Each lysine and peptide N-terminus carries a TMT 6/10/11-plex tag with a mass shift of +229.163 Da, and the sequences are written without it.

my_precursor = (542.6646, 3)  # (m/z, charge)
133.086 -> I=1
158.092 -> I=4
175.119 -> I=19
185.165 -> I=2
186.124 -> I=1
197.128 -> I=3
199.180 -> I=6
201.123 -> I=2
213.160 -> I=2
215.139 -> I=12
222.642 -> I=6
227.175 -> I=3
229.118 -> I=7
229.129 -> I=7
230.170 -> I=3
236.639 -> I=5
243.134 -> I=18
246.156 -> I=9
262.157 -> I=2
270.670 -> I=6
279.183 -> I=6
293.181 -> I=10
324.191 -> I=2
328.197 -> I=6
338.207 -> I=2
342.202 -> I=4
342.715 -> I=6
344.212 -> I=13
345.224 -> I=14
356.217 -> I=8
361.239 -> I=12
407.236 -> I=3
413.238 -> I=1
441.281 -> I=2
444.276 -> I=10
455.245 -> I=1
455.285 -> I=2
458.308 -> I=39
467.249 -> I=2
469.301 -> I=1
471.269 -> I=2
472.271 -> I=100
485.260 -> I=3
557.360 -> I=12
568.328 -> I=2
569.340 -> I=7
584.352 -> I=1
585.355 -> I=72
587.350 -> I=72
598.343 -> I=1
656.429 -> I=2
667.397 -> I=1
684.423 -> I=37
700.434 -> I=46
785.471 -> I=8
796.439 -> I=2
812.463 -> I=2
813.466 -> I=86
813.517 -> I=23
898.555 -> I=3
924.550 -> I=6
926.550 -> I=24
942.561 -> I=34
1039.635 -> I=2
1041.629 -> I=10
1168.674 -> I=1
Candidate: NQIVELIEIVAR
Est. probability: 99%
Molecular formula: C70[13C]4H129N18[15N]O21; Monoisotopic mass: 1624.9715 Da; Mass error: +0.3 ppm; Taxon: Drosophila melanogaster; Measured neutral mass: 1624.972 Da; Residues whose order the peaks leave open: none
Ion assignments:
ion	m/z
y1-NH3+	158.092
y1+	175.119
int(IV-CO)	185.165
int(LI-CO)	199.180
int(VE-CO)	201.123
int(IV)	213.160
int(EL-CO)	215.139
int(LI)	227.175
int(VE)	229.118
y2-NH3+	229.129
whole tag	230.170
int(EL)	243.134
y2+	246.156
int(IVE-H2O)	324.191
y3-NH3+	328.197
int(ELI-H2O)	338.207
int(IVE)	342.202
b1+	344.212
y3+	345.224
int(ELI)	356.217
int(EIVA)	413.238
y4-NH3+	441.281
a2+	444.276
b2-NH3+	455.245
int(IVEL)	455.285
y4+	458.308
int(LIEI)	469.301
b2+	472.271
int(ELIE)	485.260
a3+	557.360
b3-NH3+	568.328
y5-H2O+	569.340
b3+	585.355
y5+	587.350
a4+	656.429
b4-NH3+	667.397
b4+	684.423
y6+	700.434
a5+	785.471
b5-NH3+	796.439
b5+	813.466
y7+	813.517
a6+	898.555
y8-H2O+	924.550
b6+	926.550
y8+	942.561
b7+	1039.635
y9+	1041.629
b8+	1168.674

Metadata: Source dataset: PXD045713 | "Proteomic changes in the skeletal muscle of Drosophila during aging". Species: Drosophila melanogaster. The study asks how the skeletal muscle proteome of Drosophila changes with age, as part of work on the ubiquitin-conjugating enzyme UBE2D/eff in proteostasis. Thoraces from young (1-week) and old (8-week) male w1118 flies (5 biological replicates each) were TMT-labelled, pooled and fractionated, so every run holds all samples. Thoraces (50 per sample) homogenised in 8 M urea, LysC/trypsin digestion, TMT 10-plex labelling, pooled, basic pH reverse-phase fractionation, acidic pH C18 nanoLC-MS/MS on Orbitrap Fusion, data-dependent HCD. Sample conditions: run type: fraction series; strain: w1118; material: thorax (skeletal muscle), male; mixed conditions: age 1 week and 8 weeks; fraction: 6. For digestion, trypsin was used. The fragmentation method was HCD, and the measurements were made on Orbitrap Fusion.